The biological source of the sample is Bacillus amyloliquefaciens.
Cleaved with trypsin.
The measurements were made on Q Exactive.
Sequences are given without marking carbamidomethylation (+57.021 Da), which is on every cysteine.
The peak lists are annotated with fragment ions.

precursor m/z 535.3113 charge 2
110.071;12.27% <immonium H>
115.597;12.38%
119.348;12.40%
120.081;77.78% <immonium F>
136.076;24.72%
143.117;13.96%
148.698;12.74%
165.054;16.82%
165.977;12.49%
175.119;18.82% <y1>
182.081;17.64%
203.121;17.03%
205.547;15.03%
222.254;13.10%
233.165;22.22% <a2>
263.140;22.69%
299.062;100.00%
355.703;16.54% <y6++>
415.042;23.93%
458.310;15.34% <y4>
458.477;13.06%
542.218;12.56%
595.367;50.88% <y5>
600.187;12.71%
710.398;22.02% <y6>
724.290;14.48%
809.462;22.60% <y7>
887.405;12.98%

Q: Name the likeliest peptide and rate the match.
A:
1. IFVDHGLLR (prob. 0.99)

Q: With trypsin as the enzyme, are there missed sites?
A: None present.

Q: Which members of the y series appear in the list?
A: y1, y4, y5, y6 and y7.